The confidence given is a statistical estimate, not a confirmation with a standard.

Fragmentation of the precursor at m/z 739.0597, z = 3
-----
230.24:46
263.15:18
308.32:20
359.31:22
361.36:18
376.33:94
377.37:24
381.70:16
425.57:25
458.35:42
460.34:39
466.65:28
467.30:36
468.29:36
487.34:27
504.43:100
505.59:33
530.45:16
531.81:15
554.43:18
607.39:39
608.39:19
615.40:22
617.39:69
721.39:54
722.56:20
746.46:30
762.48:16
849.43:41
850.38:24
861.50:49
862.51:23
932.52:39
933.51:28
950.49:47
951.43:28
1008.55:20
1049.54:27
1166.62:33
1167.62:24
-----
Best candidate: [+229.1629]-ETFNQTVGTFDELQK[+229.1629] (near certain)
Molecular formula: C93[13C]8H157N21[15N]2O32
Calculated mass: 2214.1574 Da
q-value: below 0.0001
From protein: cGMP-dependent protein kinase 2 (Prkg2, Q61410)
Measured neutral mass: 2214.157 Da
Residues whose order the peaks leave open: E1-T2, G8-T9
Explained peaks:
- b1 or y1-17, 359.31
- b4^2, 361.36
- y1, 376.33
- y1 iso1, 377.37
- b2, 460.34
- y2-17, 487.34
- y2, 504.43
- y2 iso1, 505.59
- b3, 607.39
- b3 iso1, 608.39
- y3, 617.39
- b4, 721.39
- b4 iso1, 722.56
- y4, 746.46
- b5, 849.43
- b5 iso1, 850.38
- y5, 861.50
- y5 iso1, 862.51
- b6-18, 932.52
- b6, 950.49
- b6 iso1, 951.43
- y6, 1008.55
- b7, 1049.54
- y8, 1166.62
- y8 iso1, 1167.62

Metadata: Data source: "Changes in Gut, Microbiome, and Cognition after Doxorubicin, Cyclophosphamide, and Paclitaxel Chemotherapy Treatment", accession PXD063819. The origin of the sample is Mus musculus. The proteins underwent trypsin digestion. MS used: Orbitrap Eclipse. The fragment scans are low resolution (about ±0.5 m/z).